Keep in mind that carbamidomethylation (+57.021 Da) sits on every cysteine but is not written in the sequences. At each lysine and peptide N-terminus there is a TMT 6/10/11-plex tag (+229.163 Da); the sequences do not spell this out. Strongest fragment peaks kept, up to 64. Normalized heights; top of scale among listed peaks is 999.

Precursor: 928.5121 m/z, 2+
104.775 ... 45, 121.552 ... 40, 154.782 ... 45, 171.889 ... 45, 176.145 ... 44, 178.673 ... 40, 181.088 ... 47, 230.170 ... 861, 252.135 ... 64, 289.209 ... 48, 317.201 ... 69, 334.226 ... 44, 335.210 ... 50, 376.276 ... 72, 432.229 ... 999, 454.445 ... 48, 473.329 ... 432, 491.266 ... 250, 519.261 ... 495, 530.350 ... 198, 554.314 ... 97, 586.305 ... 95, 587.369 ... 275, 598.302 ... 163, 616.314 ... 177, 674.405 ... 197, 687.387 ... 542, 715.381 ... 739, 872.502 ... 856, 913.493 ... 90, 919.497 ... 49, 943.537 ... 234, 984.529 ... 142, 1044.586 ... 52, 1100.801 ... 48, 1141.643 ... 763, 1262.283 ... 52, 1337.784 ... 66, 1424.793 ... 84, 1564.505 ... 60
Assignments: y1 (376.276) | y2 (473.329) | y3 (530.350) | y4 (587.369) | y5 (674.405) | y7 (872.502) | y8 (943.537) | y9 (1044.586) | y10 (1141.643) | y13 (1424.793) | b1 (317.201) | b2 (432.229) | b3 (519.261) | b4 (616.314) | b5 (715.381) | b7 (913.493) | b8 (984.529) | b4-H2O (598.302) | a1 (289.209) | a3 (491.266) | a5 (687.387) | p-H2O^2 (919.497) | intact tag (230.170)
ID: SDSPVPTAPTSGGPK (confidence 0.99)
Modified residues: only the fixed ones
Share of listed intensity explained: 89%
Bond coverage: 13 of 14
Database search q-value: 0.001
Measured neutral mass: 1855.010 Da
Residues the ladder does not order: P9-T10

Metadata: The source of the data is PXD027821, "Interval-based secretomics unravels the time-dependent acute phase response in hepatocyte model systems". The sample analysed here came from Homo sapiens. The peptides result from digestion with trypsin. Recorded on Q Exactive.